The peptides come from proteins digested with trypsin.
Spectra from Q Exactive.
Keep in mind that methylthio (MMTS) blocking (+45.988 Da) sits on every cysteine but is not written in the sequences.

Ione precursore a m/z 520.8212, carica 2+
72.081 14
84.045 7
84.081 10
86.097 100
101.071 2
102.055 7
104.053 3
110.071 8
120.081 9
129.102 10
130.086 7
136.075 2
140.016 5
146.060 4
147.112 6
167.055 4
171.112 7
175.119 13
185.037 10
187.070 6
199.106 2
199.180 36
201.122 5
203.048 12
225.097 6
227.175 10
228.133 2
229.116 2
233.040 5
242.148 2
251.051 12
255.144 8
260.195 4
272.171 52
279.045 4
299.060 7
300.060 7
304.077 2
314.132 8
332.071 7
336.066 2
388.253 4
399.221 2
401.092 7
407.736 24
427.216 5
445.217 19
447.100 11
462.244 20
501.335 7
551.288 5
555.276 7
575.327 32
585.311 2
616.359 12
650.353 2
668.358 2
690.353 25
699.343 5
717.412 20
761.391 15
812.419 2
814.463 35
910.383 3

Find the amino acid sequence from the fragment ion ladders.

In neutral form, the 2+ precursor at m/z 520.8212 has a mass of 1039.628 Da.

Reading from the C-terminal end, the y series starts at water plus a proton (19.018):
y1 147.112: +128.094 = K
y2 260.195: +113.083 = L/I
y3 388.253: +128.058 = Q
y4 501.335: +113.082 = L/I
y5 616.359: +115.024 = D
y6 717.412: +101.053 = T
y7 814.463: +97.051 = P
Beyond the last y ion, up to the whole peptide (MH+): 226.17 = a gap consistent with L/I + L/I

That gives <226.17>PTDLQLK; these steps do not settle the rest. L = Leu or Ile.

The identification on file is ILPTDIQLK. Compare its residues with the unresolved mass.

The gap of 226.17 is IL, calculated 226.168.
Peptide mass: 1039.628 Da (calculated).

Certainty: confident, 99%
Fragment ions: {"imm(Q-NH3)": 84.045, "imm(K-NH3)": 84.081, "imm(L/I)": 86.097, "imm(Q)": 101.071, "y1-H2O": 129.102, "y1-NH3": 130.086, "y1": 147.112, "a2": 199.180, "b2": 227.175, "y2": 260.195, "internal PTD": 314.132, "y3": 388.253, "y7-NH3++": 399.221, "y7++": 407.736, "internal LPTD": 427.216, "y4": 501.335, "internal PTDIQ": 555.276, "y5": 616.359, "internal PTDIQL": 668.358, "y6": 717.412, "y7": 814.463}